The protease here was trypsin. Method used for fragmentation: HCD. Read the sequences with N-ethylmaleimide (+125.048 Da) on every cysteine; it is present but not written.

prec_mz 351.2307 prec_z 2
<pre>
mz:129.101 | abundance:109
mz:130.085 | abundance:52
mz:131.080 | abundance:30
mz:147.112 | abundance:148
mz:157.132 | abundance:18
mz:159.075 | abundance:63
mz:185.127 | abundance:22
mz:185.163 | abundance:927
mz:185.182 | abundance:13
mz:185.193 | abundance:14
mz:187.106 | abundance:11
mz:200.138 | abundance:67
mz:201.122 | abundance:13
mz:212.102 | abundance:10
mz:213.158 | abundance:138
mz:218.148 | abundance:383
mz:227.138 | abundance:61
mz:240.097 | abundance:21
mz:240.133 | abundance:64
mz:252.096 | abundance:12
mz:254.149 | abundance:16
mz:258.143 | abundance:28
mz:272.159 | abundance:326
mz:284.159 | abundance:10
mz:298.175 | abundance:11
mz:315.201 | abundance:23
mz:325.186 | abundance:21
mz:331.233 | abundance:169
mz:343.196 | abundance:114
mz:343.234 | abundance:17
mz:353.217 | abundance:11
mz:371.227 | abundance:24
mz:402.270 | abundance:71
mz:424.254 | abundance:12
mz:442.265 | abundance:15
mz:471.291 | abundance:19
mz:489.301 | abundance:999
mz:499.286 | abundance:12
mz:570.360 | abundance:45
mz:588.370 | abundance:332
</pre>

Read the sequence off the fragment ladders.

The precursor ion at m/z 351.2307 carries charge 2+, so its neutral mass is 700.447 Da.

The y series is read from the C-terminus and starts from water plus a proton (19.018):
y1 147.112: +128.094 = K
y2 218.148: +71.036 = A
y3 331.233: +113.085 = L/I
y4 402.270: +71.037 = A
y5 489.301: +87.031 = S
y6 588.370: +99.069 = V
Going from the last y ion to the whole peptide (MH+): 113.08 = L/I

In the b series, reading runs from the N-terminus and begins at a proton (1.007):
b2 213.158: +212.151 = possibly L/I + V
b4 371.227: +158.069 = possibly A + S, or G + T
From the last b ion to the whole peptide (MH+ - H2O): 312.22 = possibly R + R

Matched peptide: LVSALAK. Calculated mass: 700.448 Da. Caveat: nothing in these steps tells L from I.

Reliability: 99%
Fragment assignments:
mz,ion
129.101,y_1-H2O+
130.085,y_1-NH3+
131.080,SA-CO internal
147.112,y_1+
157.132,AL-CO internal
159.075,SA internal
185.127,AL internal
185.163,a_2+
187.106,VS internal
200.138,y_2-H2O+
201.122,y_2-NH3+
213.158,b_2+
218.148,y_2+
240.133,VSA-H2O internal
254.149,SAL-H2O internal
258.143,VSA internal
272.159,SAL internal
331.233,y_3+
343.196,SALA internal
343.234,a_4+
353.217,b_4-H2O+
371.227,b_4+
402.270,y_4+
471.291,y_5-H2O+
489.301,y_5+
570.360,y_6-H2O+
588.370,y_6+